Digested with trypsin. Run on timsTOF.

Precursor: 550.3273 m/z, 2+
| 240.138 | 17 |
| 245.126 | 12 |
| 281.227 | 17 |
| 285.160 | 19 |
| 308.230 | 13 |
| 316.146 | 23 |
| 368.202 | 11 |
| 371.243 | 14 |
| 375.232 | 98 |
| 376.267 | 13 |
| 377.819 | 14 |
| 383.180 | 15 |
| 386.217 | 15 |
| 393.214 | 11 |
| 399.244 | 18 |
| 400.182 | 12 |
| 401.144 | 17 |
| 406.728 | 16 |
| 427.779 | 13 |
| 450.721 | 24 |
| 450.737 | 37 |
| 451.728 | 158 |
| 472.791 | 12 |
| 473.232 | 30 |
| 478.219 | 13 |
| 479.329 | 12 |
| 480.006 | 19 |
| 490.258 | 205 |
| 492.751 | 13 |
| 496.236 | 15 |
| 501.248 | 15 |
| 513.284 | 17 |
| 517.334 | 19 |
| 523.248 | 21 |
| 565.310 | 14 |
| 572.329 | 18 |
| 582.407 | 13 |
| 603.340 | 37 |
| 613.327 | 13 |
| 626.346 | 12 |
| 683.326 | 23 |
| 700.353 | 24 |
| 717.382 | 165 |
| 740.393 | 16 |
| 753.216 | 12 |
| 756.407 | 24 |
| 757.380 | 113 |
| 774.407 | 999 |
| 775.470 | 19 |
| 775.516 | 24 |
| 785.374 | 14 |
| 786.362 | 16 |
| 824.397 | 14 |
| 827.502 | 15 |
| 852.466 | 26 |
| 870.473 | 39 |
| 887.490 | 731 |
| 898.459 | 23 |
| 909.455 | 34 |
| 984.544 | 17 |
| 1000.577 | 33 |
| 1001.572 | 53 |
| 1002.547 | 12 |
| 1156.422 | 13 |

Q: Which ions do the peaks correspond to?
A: 245.13 y_2-NH3, 308.23 b_3-H2O, 316.15 internal DLS, 375.23 y_3, 400.18 internal GNID, 473.23 y_4-NH3, 490.26 y_4, 603.34 y_5, 700.35 y_6-NH3, 717.38 y_6, 756.41 y_7-H2O, 757.38 y_7-NH3, 774.41 y_7, 870.47 y_8-NH3, 887.49 y_8, 1000.58 y_9

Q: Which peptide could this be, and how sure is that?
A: VLIGNIDLSR (0.99)

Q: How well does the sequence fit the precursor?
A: The calculated m/z comes out at 550.3271, for an error of +0.3 ppm.